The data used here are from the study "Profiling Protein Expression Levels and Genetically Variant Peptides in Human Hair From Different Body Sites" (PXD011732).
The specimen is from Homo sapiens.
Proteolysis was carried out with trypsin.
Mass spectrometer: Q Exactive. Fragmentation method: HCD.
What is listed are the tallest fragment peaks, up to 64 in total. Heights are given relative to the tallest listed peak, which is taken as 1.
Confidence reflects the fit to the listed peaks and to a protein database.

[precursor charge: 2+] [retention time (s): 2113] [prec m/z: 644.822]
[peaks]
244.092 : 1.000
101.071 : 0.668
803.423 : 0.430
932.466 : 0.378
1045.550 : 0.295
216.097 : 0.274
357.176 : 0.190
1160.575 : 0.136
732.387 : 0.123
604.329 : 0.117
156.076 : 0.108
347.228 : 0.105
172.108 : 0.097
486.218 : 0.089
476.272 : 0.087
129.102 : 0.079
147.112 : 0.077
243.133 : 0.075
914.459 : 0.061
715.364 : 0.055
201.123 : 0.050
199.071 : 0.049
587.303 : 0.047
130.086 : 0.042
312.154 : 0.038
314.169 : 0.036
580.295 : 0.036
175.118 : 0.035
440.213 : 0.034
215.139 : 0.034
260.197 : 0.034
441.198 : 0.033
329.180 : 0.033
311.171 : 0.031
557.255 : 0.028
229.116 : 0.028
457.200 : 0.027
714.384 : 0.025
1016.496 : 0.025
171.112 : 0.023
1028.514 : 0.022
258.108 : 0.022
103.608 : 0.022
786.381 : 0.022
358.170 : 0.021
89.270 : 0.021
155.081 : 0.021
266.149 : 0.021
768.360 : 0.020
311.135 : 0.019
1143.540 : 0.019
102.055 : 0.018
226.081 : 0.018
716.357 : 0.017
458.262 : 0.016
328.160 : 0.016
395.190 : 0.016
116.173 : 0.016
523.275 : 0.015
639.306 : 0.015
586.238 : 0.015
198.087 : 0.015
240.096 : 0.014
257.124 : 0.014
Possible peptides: {"[Carbamidomethyl]-ADLEAQQESLK": "85%"}
Mods: carbamidomethylation on the N-terminus
Elemental formula: C53H89N15O22
Intensity explained: 86%
Peak annotations:
101.071: a1
102.055: imm. E
129.102: y1-H2O
130.086: y1-NH3
147.112: y1
201.123: internal SL
215.139: internal LE-CO
216.097: a2
226.081: b2-H2O
229.116: internal DL
240.096: internal QE-H2O
243.133: internal LE
244.092: b2
257.124: internal QQ
258.108: internal QE
260.197: y2
314.169: internal LEA
328.160: internal AQQ
329.180: a3
347.228: y3
357.176: b3
457.200: internal EAQQ
458.262: y4-H2O
476.272: y4
486.218: b4
523.275: y9^2
557.255: b5
587.303: y5-NH3
604.329: y5
715.364: y6-NH3
732.387: y6
803.423: y7
914.459: y8-H2O
932.466: y8
1028.514: y9-NH3
1045.550: y9
1143.540: y10-NH3
1160.575: y10